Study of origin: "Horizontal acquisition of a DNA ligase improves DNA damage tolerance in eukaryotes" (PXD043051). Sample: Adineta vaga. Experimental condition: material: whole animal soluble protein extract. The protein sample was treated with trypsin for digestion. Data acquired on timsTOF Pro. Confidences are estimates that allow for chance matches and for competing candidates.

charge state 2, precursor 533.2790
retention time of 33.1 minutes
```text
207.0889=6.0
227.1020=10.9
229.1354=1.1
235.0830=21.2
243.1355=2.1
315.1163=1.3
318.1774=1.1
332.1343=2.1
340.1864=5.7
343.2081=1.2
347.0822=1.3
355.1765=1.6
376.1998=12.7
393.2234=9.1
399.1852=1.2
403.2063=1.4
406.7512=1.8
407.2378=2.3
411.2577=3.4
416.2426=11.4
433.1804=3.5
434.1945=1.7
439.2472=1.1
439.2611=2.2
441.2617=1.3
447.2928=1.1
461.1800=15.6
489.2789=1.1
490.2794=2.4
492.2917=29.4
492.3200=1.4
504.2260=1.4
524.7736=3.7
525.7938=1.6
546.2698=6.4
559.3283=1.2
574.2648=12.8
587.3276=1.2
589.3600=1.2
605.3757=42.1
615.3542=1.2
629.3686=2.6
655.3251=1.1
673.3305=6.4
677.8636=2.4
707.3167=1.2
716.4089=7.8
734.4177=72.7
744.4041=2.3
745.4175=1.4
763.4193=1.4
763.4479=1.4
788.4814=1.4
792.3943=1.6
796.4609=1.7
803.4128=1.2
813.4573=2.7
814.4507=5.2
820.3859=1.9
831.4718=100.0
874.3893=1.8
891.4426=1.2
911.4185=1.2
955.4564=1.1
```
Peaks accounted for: 207.0889 a2, 227.1020 int(PE), 235.0830 b2, 243.1355 int(EI), 332.1343 b3, 340.1864 int(PEI), 376.1998 y3-NH3, 393.2234 y3, 407.2378 y7-H2O++, 416.2426 y7++, 433.1804 a4, 461.1800 b4, 492.2917 y4, 546.2698 a5, 574.2648 b5, 605.3757 y5, 655.3251 b6-H2O, 673.3305 b6, 716.4089 y6-H2O, 734.4177 y6, 813.4573 y7-H2O, 814.4507 y7-NH3, 820.3859 b7, 831.4718 y7, 891.4426 b8
Putative peptide: N[-17.0265]HPEIVFAR
Reliability: medium, 75%
Neutral mass: 1064.543 Da